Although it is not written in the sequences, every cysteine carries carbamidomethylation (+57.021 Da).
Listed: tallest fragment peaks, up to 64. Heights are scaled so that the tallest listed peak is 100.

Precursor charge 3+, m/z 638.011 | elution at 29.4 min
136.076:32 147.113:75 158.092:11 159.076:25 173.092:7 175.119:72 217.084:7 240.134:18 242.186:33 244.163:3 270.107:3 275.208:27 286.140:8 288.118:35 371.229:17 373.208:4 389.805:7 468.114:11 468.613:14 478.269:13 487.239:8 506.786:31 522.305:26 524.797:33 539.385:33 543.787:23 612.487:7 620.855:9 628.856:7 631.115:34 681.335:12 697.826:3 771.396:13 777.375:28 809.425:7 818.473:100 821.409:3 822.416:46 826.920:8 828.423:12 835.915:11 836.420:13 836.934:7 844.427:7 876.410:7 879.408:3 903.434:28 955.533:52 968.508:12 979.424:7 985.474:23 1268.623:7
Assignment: LKEASEADLHGSASQIKK, 90%
Chemical formula: C81H138N24O29
Theoretical neutral mass: 1911.0062 Da
Share of listed intensity explained: 38%
Bond coverage: 6 of 17
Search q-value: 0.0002
Protein: Syntaxin-21 (SYP21, Q39233)
Residues: 88-105
Species: Arabidopsis thaliana
Observed mass: 1911.011 Da
Labelled peaks: y8 = 818.473 | y1 = 147.113 | y9 = 955.533 | int EAS = 288.118 | b2 = 242.186 | y2 = 275.208 | b3 = 371.229 | y9 2+ = 478.269 | y15 2+ = 771.396 | y16 2+ 13C = 836.420 | y16 2+ = 835.915 | y16-H2O 2+ = 826.920 | int EAS-H2O = 270.107

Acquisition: The sample was taken from Arabidopsis thaliana. Proteins were proteolysed with trypsin. Instrument used: Q Exactive.